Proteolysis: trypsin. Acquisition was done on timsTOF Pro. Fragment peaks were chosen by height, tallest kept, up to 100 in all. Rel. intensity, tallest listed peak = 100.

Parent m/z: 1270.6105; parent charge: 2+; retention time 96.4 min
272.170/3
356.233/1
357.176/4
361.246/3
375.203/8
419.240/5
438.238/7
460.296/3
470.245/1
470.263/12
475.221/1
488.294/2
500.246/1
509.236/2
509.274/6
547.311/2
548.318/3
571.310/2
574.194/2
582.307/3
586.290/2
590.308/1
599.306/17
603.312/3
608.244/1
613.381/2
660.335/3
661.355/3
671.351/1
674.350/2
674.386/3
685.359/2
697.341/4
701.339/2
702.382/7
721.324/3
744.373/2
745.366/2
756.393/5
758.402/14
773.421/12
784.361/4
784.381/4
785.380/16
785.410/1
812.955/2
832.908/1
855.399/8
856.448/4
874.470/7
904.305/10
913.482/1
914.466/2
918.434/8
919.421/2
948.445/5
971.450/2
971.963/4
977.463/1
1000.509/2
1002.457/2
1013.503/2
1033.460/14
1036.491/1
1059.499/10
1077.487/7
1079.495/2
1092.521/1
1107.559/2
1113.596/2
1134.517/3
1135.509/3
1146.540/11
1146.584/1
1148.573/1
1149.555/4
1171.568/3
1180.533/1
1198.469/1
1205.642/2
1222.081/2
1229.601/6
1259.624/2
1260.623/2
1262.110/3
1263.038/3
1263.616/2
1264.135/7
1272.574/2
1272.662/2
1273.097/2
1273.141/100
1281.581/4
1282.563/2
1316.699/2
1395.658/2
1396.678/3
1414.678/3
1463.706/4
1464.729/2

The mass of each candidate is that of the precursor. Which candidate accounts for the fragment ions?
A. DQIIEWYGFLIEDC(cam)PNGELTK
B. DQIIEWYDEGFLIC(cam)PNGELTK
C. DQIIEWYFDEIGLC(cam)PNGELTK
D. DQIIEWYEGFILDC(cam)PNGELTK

It's D: DQIIEWYEGFILDC(cam)PNGELTK. Count the b and y ions that match: 13 for A, 12 for B, 12 for C and 19 for D.

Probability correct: 99%
Annotation:
599.31  b5
785.38  b6
758.40  y7
1033.46  y9
470.26  b4
1146.54  y10
1059.50  b8-H2O
918.43  y8
1077.49  b8
948.45  b7
1281.58  b10
1463.71  y13
357.18  b3
361.25  y3
661.36  y6
1134.52  b9
1262.11  precursor-NH3++
547.31  y5
571.31  a5
1260.62  y11 isotope
971.45  y16++
1259.62  y11
1092.52  y18++